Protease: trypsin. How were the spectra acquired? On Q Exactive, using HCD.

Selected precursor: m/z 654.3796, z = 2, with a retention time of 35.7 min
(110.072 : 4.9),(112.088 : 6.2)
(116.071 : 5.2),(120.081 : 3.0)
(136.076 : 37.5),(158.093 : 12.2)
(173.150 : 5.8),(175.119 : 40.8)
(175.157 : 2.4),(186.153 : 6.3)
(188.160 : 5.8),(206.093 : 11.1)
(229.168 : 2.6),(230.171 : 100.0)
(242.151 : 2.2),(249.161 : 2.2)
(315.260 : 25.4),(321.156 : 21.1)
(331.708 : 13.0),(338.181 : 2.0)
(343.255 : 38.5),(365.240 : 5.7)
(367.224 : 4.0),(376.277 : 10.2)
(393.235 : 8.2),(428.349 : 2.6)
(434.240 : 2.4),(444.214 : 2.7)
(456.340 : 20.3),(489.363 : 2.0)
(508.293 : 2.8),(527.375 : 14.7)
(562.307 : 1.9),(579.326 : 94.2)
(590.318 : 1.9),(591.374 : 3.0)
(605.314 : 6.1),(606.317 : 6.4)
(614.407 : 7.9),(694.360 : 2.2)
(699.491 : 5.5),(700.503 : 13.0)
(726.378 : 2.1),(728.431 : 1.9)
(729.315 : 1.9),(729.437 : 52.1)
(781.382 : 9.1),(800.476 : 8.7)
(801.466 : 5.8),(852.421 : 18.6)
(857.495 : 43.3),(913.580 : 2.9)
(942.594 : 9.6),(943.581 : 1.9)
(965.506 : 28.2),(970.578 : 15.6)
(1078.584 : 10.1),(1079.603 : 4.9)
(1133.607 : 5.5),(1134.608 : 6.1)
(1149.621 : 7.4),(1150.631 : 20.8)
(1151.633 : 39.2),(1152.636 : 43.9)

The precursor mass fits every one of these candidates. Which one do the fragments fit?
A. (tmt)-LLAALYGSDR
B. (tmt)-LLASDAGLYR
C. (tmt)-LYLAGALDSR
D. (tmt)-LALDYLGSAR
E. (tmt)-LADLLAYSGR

B = (tmt)-LLASDAGLYR.

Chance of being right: 0.99
Identified fragments: 112.088 [immonium R-NH3] | 136.076 [immonium Y] | 158.093 [y1-NH3] | 175.119 [y1] | 230.171 [whole tag] | 242.151 [int. AGL] | 315.260 [a1] | 321.156 [y2-NH3] | 338.181 [y2] | 343.255 [b1] | 428.349 [a2] | 434.240 [y3-NH3] | 456.340 [b2] | 508.293 [y4] | 527.375 [b3] | 562.307 [y5-NH3] | 579.326 [y5] | 614.407 [b4] | 694.360 [y6] | 729.437 [b5] | 781.382 [y7] | 800.476 [b6] | 852.421 [y8] | 857.495 [b7] | 965.506 [y9] | 970.578 [b8]